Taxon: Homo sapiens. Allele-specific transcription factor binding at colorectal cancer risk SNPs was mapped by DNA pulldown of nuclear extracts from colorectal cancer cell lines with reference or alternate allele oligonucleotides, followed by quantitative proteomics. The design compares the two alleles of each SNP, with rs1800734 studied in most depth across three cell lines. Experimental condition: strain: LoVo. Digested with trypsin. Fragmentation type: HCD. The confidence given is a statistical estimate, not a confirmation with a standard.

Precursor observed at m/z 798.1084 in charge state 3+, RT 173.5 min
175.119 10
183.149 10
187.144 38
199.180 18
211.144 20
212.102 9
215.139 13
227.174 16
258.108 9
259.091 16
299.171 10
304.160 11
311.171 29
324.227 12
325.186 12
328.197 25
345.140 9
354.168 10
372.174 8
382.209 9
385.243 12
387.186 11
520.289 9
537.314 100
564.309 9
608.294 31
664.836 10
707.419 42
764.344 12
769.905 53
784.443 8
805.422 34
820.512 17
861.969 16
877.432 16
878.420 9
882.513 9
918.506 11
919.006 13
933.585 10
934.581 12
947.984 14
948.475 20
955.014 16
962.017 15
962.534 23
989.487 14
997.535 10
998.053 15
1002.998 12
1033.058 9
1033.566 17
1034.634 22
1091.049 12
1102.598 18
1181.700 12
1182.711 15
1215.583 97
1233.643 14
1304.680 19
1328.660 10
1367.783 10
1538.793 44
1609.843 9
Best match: (carb)-KGVAASLLAPLLPEGIKEEEER 98%
Chemical formula: C105H178N28O35 | Calculated mass: 2391.3009 Da | Precursor error: +1.0 ppm | Matched intensity: 46% | Protein: Formin-binding protein 4 (FNBP4, Q8N3X1) | Residues: 319-340 | Taxon: Homo sapiens
Marked peaks: y1 = 175.12, y2 = 304.16, y8 = 989.49, y10 = 1215.58, y10^2 = 608.29, y11 = 1328.66, y11^2 = 664.84, y13 = 1538.79, y13^2 = 769.91, y14 = 1609.84, y14^2 = 805.42, y15^2 = 861.97, y16^2 = 918.51, y17^2 = 962.02, y18^2 = 997.54, y19^2 = 1033.06, b3 = 328.20, y21-NH3^2 = 1102.60, b2-NH3 = 212.10, b3-NH3 = 311.17, b4-NH3 = 382.21, GVAA internal = 299.17, PLL internal = 324.23, ASLL internal = 385.24, KEE internal = 387.19, y16^2+i = 919.01, y19^2+i = 1033.57